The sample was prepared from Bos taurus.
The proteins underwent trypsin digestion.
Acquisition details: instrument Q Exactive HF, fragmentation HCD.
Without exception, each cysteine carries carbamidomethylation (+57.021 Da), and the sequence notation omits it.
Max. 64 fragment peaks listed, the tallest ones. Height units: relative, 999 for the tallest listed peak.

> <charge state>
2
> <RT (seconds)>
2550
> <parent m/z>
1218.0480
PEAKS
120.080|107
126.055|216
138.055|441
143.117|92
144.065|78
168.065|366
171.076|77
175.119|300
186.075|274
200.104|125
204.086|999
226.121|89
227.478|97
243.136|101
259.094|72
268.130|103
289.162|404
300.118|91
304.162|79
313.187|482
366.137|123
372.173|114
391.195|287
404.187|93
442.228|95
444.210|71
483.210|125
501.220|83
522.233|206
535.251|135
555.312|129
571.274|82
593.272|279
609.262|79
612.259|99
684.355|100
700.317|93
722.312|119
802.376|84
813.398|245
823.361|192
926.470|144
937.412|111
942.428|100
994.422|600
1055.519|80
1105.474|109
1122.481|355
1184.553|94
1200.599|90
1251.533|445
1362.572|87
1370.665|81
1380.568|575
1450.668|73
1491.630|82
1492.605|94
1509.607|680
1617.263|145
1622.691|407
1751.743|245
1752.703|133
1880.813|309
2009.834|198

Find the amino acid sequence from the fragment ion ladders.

A neutral mass of 2434.081 Da follows from the precursor at m/z 1218.0480 with charge 2+.

y series read C-terminus first; origin at water plus a proton (19.018):
y1 175.119: +156.101 = R
y2 304.162: +129.043 = E
y3 391.195: +87.033 = S
y4 522.233: +131.038 = M
y5 593.272: +71.039 = A
y6 722.312: +129.040 = E
y7 823.361: +101.049 = T
y8 937.412: +114.051 = N
y9 994.422: +57.010 = G
y10 1122.481: +128.059 = Q
y11 1251.533: +129.052 = E
y12 1380.568: +129.035 = E
y13 1509.607: +129.039 = E
y14 1622.691: +113.084 = L/I
y15 1751.743: +129.052 = E
y17 2009.834: +258.091 = a mass that would fit E + E
Last y -> MH+ (whole peptide): 425.25 = a gap, left open

b ladder, starting at 1.007 for a proton, read from the N-terminus:
b ion 313.187: +312.180 = a gap, left open
b ion 555.312: +242.125 = tentatively E + L/I, or K + N, order unknown
b ion 684.355: +129.043 = E
b ion 813.398: +129.043 = E
b ion 926.470: +113.072 = L/I
b ion 1055.519: +129.049 = E
b ion 1184.553: +129.034 = E

Joining the ladders at b 313.187 and y 2009.834: 113.08 = L/I
Joining the ladders at b 555.312 and y 2009.834: 129.05 = E

These steps get as far as <312.180>LEEELEEEQGNTEAMSER, leaving the gaps open. Read L as L or I.

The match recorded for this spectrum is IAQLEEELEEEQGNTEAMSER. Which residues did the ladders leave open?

The gap of 312.180 is IAQ, calculated 312.180.
Calculated mass 2434.081 Da; observed 2434.081 Da.

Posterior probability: 0.99
Peak identities: 175.119 y1 +R, 304.162 y2 +E, 391.195 y3 +S, 522.233 y4 +M, 593.272 y5 +A, 722.312 y6 +E, 823.361 y7 +T, 937.412 y8 +N, 994.422 y9 +G, 1122.481 y10 +Q, 1251.533 y11 +E, 1380.568 y12 +E, 1509.607 y13 +E, 1622.691 y14 +L, 1751.743 y15 +E, 2009.834 y17 +EE, 313.187 b3 +IAQ, 555.312 b5 +LE, 684.355 b6 +E, 813.398 b7 +E, 926.470 b8 +L, 1055.519 b9 +E, 1184.553 b10 +E, 1362.572 y12-H2O, 200.104 int(AQ), 259.094 int(EE), 372.173 int(LEE), 442.228 int(AQLE), 501.220 int(LEEE)